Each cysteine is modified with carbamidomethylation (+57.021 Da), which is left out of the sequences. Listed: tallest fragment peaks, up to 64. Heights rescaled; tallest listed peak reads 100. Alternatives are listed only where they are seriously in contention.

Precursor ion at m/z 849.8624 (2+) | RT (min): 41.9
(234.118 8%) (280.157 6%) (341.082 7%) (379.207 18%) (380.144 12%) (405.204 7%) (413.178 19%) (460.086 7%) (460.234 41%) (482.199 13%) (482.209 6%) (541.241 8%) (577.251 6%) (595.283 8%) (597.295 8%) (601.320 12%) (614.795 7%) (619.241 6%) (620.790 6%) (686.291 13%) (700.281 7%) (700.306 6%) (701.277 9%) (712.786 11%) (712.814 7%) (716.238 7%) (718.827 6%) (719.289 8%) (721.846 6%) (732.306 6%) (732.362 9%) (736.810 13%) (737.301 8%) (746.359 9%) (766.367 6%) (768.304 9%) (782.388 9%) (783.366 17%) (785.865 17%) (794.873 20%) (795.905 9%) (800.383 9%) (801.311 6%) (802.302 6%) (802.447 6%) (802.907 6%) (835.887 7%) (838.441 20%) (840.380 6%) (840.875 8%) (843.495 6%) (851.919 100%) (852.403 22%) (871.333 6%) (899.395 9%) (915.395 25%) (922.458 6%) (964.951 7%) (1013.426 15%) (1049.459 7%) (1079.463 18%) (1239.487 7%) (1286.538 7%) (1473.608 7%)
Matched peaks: y4 (460.234); y5 (597.295); y6 (783.366); y8 (1013.426); y10 (1286.538); y11++ (736.810); b3 (413.178); b5 (686.291); b6 (801.311); b9 (1239.487)
Rank 1: PEWCLDDWHPSEK
ID confidence: 90%
Share of listed intensity explained: 20% | Bond coverage: 7 of 12 | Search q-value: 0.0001 | Neutral mass: 1697.710 Da | Order not shown by the fragments: P1-E2, C4-L5, P10-K13

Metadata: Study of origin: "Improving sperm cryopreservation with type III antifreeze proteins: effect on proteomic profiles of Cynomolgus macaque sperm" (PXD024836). Sample details: organism: Macaca fascicularis; material: sperm. The sample was digested using trypsin. Run on timsTOF Pro.